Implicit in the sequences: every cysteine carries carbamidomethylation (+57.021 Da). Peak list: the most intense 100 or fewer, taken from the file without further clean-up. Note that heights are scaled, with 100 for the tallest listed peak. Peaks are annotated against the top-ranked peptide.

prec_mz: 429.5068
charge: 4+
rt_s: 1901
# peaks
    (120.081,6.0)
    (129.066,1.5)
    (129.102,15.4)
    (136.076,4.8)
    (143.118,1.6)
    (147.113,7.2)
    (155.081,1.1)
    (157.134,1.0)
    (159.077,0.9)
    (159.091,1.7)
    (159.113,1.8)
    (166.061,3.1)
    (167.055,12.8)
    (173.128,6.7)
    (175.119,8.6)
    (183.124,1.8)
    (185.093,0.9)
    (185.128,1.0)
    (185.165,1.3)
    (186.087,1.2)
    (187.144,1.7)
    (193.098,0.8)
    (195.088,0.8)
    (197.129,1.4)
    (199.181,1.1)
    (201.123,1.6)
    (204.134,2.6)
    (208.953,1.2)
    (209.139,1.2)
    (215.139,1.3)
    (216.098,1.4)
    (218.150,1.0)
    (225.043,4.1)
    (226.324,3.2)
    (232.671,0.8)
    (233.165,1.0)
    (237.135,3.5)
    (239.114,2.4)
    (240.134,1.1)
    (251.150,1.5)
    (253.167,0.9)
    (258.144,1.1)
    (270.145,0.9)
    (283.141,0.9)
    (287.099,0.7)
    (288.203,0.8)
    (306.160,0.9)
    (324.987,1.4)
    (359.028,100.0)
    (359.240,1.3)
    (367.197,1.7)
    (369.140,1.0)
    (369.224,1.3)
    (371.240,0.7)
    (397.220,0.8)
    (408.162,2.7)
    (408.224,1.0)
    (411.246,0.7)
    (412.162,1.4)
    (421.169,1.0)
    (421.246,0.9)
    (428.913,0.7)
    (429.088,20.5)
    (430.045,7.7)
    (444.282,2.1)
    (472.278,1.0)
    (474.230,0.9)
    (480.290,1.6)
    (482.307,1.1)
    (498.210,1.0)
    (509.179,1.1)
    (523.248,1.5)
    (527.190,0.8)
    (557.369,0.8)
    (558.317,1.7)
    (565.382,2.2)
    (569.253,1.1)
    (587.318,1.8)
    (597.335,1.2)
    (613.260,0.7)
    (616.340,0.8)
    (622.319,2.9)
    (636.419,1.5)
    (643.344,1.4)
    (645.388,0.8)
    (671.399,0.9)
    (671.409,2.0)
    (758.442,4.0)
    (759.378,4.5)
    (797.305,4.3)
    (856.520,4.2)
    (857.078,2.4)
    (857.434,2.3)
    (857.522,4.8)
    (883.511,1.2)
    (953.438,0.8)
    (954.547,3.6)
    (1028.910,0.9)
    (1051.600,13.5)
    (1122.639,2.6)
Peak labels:
y1 175.119
b2 239.114
y3 371.240
b4 480.290
y7 883.511
y8 954.547
y9 1051.600
y10 1122.639
Interpretation: THKIIAPANLERPVR (strong)
Precursor mass error: -1.2 ppm | Matched intensity: 10% | Bonds covered: 8 of 14 | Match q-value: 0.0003 | Organism: Rattus norvegicus

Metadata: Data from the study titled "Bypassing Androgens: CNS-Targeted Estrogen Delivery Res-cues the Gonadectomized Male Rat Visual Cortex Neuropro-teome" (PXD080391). Species sampled: Rattus norvegicus. Protein cleavage by trypsin. Mass spectrometer used: Orbitrap Exploris 480.